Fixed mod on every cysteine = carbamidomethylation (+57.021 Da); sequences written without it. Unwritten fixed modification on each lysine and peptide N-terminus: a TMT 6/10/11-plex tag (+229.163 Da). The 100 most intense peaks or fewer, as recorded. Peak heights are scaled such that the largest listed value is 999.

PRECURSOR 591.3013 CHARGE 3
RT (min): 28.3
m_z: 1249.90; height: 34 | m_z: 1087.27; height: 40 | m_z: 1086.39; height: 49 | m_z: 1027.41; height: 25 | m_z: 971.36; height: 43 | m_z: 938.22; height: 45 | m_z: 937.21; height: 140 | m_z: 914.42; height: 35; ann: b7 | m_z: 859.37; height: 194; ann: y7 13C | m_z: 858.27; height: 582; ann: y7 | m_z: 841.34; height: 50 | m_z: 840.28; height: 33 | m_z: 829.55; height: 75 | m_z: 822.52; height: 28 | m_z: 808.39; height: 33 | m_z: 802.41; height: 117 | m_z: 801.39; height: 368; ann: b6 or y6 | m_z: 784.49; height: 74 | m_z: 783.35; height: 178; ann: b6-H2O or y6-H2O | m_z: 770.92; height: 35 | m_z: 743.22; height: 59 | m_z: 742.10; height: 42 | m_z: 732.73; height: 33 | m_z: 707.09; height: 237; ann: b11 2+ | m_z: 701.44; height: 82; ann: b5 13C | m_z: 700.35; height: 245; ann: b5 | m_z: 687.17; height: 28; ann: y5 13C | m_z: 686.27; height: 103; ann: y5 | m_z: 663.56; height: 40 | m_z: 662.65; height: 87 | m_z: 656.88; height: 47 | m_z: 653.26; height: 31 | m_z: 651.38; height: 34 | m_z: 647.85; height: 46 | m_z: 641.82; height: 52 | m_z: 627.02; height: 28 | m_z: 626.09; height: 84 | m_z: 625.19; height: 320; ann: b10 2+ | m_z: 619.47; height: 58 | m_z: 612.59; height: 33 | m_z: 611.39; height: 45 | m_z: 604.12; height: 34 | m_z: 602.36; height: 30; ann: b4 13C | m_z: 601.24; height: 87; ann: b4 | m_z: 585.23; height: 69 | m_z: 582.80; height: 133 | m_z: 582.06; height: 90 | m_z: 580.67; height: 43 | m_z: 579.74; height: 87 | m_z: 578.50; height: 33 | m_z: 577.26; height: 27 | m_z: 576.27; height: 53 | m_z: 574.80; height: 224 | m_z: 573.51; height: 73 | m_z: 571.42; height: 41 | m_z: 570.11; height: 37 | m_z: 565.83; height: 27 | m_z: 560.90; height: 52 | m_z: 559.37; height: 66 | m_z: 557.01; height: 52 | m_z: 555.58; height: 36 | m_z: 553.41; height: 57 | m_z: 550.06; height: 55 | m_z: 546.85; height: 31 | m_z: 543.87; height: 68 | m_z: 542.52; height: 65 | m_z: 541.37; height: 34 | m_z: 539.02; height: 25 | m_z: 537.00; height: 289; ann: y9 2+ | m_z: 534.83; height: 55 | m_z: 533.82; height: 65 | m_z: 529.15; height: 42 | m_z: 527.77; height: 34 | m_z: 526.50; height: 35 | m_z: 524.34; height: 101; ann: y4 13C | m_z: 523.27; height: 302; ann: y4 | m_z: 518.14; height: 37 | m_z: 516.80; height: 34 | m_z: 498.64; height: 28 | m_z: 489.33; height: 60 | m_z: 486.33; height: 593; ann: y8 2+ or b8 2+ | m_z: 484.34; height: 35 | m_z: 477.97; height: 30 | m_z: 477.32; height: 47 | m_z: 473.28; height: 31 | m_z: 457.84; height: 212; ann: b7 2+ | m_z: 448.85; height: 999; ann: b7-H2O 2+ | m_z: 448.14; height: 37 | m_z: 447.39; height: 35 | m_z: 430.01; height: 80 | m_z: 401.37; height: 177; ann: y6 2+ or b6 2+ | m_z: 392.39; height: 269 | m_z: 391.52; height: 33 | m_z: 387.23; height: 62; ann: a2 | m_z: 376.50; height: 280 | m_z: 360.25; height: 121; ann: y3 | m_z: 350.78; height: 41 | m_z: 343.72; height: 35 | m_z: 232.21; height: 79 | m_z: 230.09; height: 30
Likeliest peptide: QGN[Deamidated]AVTLGDYYQGR (confidence 60%); alternatively Q[Deamidated]GNAVTLGDYYQGR (confidence 35%)
Precursor neutral mass: 1770.882 Da

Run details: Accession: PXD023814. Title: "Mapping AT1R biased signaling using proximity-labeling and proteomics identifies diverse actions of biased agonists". Derived from Homo sapiens. The sample: material: cells (streptavidin-enriched proximity-labeled proteins); genotype: doxycycline-inducible AT1R-APEX overexpression; extract: biotin-streptavidin enrichment; method: TMT multiplexed labeling, Orbitrap. enzyme=trypsin. Dissociation method: CID. MS2 resolution: low (0.5 m/z tolerance).